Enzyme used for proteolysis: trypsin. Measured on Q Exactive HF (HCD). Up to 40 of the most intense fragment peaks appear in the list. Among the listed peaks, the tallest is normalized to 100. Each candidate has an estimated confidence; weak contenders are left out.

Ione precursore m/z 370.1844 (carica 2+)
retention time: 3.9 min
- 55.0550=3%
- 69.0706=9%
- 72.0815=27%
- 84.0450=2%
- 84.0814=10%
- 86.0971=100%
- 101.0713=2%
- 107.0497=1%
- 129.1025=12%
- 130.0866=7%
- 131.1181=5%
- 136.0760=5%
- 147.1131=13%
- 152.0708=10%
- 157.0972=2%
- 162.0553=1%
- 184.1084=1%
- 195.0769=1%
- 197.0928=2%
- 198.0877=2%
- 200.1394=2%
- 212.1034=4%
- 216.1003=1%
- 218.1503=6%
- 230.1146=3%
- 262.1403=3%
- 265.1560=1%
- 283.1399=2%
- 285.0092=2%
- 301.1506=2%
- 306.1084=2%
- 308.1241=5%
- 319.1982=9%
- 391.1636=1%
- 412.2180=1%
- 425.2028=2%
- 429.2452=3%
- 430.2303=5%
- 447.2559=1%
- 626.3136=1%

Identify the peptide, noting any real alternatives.
VGSAYDK
How sure: fairly confident

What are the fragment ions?
72.08 V immonium
84.08 K-NH3 immonium
129.10 a2
130.09 y1-NH3
136.08 Y immonium
147.11 y1
157.10 b2
262.14 y2
283.14 y5-H2O²⁺
425.20 y3

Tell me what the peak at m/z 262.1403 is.
m/z 262.1403 is assigned as y2, that is, the last 2 residues (DK), charge 1+.

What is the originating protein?
Uncharacterized protein (C24_LOCUS20401, A0A5S9XZ69), residues 189 to 195; it is shared, with other genes numbering 4.

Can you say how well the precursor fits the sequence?
Compared with the calculated m/z (370.1847), the error amounts to -0.8 ppm.

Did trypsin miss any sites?
No missed sites.